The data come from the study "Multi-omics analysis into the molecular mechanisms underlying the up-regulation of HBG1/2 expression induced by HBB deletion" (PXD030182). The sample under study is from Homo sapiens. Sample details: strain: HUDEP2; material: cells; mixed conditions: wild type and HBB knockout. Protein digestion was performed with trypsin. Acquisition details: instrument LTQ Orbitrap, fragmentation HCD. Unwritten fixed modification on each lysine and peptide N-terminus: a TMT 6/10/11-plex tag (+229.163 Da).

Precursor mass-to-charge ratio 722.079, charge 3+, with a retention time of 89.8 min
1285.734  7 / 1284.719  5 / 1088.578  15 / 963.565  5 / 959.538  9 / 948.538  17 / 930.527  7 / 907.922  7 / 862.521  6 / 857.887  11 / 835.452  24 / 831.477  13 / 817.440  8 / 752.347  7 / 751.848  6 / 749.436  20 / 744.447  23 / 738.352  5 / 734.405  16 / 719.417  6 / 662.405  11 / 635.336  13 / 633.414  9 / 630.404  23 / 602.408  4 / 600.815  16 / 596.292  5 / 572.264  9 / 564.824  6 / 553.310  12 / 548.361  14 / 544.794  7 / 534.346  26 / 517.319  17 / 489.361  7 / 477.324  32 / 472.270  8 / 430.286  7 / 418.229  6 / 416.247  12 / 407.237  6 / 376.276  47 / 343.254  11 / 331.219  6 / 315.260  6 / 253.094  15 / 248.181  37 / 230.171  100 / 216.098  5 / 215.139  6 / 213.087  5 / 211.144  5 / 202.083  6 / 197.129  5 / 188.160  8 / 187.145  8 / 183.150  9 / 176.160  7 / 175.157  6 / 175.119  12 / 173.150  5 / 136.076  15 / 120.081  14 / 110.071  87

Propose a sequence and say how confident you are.
LSSLNSQELTLSNATK (secure)

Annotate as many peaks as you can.
* 230.171 = intact tag
* 315.260 = a1
* 343.254 = b1
* 376.276 = y1
* 430.286 = b2
* 477.324 = y2
* 517.319 = b3
* 548.361 = y3
* 602.408 = a4
* 630.404 = b4
* 662.405 = y4
* 744.447 = b5
* 749.436 = y5
* 831.477 = b6
* 862.521 = y6
* 959.538 = b7
* 963.565 = y7
* 1088.578 = b8

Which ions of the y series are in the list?
y1, y2, y3, y4, y5, y6 and y7.

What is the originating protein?
Sentrin-specific protease 7 (SENP7, Q9BQF6), residues 368 to 383.

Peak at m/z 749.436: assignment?
m/z: 749.436 | Ion: y5 | Description: the last 5 residues (SNATK), charge 1+

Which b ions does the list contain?
b1, b2, b3, b4, b5, b6, b7 and b8.